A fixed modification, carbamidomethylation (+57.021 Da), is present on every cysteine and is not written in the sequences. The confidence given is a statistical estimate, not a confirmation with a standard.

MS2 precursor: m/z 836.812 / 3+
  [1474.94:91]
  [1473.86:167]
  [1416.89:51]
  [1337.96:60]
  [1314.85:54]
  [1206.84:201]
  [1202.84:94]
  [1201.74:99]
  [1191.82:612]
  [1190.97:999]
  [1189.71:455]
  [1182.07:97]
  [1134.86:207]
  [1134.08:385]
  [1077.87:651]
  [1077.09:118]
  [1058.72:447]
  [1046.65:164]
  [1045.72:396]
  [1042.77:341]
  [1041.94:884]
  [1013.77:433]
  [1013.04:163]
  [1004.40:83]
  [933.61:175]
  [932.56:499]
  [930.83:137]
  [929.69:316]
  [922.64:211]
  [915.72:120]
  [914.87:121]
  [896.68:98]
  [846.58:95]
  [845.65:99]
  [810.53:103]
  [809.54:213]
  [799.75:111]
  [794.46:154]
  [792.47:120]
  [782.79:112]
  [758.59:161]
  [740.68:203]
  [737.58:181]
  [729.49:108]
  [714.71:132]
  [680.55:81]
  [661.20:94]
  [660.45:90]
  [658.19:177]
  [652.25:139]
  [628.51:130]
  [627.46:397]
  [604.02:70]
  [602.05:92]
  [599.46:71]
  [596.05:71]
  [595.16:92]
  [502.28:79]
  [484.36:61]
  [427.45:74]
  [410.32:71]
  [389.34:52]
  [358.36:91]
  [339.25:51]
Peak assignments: 389.34: y3+ +NKK, 502.28: y4+ +L, 729.49: y6+ +NL, 929.69: y8+ +IS, 1058.72: y9+ +E, 1189.71: y10+ +M, 652.25: y11++ +I, 1416.89: y12+ +N, 1473.86: y13+ +G, 737.58: y13++, 1013.04: y18++, 1041.94: y19++ +G, 1077.09: y20++ +A, 1134.08: y21++ +L, 1190.97: y22++ +N, 427.45: b4+, 484.36: b5+ +G, 680.55: b7+ +PV, 809.54: b8+ +E, 922.64: b9+ +I, 1206.84: b12+ +IGN, 604.02: b12++, 660.45: b13++ +I, 339.25: b3-NH3+, 410.32: b4-NH3+, 792.47: b8-NH3+, 1004.40: b19++ or y18-H2O++, 1182.07: b22++ or y22-H2O++, 810.53: b8+ isotope, 930.83: y8+ isotope, 1474.94: y13+ isotope
Ranked matches:
1. KNLAGPVEIIGNIMEISNLLNKK, 0.99
Monoisotopic mass: 2507.4145 Da; Backbone bonds with an ion: 17 of 22; Taxon: Homo sapiens; Stretches of unproven order: P6-V7, I16-S17, N18-L19, N21-K23

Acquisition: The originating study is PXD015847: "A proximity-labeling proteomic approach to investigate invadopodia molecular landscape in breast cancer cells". The material is from Homo sapiens. Digestion was done with trypsin. Spectrometer: LTQ Orbitrap Velos. Fragments were measured at unit resolution, so match them within 0.5 m/z.